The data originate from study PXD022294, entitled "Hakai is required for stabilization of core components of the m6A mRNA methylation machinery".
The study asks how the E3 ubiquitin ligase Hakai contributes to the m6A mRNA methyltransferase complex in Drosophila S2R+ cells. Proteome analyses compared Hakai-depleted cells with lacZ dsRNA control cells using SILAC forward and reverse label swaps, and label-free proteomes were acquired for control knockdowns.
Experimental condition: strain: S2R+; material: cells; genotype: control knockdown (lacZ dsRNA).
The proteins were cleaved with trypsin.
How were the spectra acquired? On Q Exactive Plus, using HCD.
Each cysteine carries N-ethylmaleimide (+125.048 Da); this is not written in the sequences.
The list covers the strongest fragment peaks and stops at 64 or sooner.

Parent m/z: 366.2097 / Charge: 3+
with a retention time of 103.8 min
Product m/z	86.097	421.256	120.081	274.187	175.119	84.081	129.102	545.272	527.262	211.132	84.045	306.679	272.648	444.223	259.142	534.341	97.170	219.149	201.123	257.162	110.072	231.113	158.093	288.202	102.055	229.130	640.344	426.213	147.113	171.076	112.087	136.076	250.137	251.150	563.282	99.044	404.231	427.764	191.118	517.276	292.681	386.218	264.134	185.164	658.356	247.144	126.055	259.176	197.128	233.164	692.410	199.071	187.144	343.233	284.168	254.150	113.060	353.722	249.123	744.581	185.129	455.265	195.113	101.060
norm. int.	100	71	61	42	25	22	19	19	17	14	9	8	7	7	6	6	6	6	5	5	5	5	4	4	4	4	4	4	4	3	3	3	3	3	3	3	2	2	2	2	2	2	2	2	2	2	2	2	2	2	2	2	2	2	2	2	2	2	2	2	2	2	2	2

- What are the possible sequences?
  EFKGTLFVR
Estimated probability: 0.99

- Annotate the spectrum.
  86.10 is imm. L/I; 421.26 is y3; 120.08 is imm. F; 274.19 is y2; 175.12 is y1; 84.08 is imm. K-NH3; 545.27 is b5-H2O; 211.13 is y3(2+); 84.05 is imm. E-H2O; 444.22 is b4-H2O; 534.34 is y4; 219.15 is int(FV-CO); 257.16 is y2-NH3; 158.09 is y1-NH3; 102.06 is a1; 112.09 is imm. R-NH3; 563.28 is b5; 404.23 is y3-NH3; 658.36 is b6-H2O; 247.14 is int(FV); 692.41 is y6; 249.12 is a2

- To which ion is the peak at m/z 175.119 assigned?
  m/z 175.119 is due to y1, that is, the last residue (R), charge 1+.

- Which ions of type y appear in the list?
  y1, y2, y3, y4 and y6.